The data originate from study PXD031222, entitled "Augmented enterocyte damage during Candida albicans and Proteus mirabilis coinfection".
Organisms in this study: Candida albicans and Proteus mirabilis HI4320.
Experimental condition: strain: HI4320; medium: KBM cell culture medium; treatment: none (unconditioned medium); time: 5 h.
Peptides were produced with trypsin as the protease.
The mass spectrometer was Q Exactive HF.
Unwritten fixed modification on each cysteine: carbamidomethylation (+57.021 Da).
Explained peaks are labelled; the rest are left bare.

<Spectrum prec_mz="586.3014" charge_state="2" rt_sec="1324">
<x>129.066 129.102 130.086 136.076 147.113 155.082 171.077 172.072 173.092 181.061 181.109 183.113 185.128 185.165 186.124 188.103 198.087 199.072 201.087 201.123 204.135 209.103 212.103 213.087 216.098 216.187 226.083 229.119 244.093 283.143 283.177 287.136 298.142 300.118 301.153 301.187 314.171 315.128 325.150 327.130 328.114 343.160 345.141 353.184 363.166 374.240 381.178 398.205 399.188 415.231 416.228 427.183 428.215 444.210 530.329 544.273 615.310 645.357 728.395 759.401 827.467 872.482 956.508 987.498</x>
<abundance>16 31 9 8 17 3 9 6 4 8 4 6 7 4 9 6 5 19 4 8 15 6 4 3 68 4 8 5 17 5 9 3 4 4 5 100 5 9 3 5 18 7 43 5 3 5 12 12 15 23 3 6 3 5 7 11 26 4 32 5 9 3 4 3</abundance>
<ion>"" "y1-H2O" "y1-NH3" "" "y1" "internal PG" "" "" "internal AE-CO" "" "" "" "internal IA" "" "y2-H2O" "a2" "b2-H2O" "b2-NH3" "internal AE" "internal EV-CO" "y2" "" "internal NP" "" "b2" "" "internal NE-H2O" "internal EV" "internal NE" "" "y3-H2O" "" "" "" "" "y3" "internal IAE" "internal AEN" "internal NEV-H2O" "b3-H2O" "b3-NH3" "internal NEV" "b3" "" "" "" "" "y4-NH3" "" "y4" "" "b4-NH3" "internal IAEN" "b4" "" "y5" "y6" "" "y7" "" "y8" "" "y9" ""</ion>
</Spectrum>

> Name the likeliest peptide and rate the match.
TNEVIAENPGK (prob. 0.99)